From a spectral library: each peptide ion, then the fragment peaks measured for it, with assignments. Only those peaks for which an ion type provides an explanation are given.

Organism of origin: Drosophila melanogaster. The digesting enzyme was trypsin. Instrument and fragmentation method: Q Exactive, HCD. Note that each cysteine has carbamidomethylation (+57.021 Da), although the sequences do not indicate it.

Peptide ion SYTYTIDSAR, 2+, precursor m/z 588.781
112.087 3 immonium R-NH3
136.076 47 immonium Y
158.093 8 y1-NH3
159.077 3 internal SA
175.120 26 y1
187.144 5 internal TI-CO
215.138 2 internal TI
223.108 100 a2
229.129 5 y2-NH3
237.124 22 internal YT-CO
246.156 4 y2
247.108 6 internal YT-H2O
251.103 18 b2
265.118 11 internal YT
316.159 4 y3-NH3
333.188 35 y3
334.140 11 b3-H2O
348.155 4 internal TYT-H2O
352.150 5 b3
366.166 3 internal TYT
431.190 4 y4-NH3
448.215 13 y4
544.276 2 y5-NH3
561.299 11 y5
662.348 31 y6
825.413 15 y7
926.460 18 y8
Estimated probability: 0.99